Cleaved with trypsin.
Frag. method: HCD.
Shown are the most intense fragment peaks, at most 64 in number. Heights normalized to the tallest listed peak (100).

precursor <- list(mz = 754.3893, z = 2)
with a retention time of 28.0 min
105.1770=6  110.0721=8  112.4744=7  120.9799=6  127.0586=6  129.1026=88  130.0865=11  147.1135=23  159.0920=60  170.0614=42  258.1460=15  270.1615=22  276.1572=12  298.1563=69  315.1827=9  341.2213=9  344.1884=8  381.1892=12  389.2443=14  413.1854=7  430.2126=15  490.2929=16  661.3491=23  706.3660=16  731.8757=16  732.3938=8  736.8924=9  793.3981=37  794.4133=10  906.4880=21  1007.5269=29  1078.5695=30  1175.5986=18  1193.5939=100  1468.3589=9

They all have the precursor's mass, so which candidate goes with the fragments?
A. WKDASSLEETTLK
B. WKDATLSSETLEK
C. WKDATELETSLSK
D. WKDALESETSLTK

Option B. Per candidate, the matched b and y ions number 7 for A, 13 for B, 8 for C and 7 for D.

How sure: 0.99
Ions assigned: 147.1135 -> y1, 276.1572 -> y2, 389.2443 -> y3, 490.2929 -> y4, 706.3660 -> y6, 793.3981 -> y7, 906.4880 -> y8, 1007.5269 -> y9, 1078.5695 -> y10, 1193.5939 -> y11, 661.3491 -> y12++, 315.1827 -> b2, 430.2126 -> b3, 129.1026 -> y1-H2O, 130.0865 -> y1-NH3, 258.1460 -> y2-H2O, 1175.5986 -> y11-H2O, 298.1563 -> b2-NH3, 413.1854 -> b3-NH3, 159.0920 -> immonium W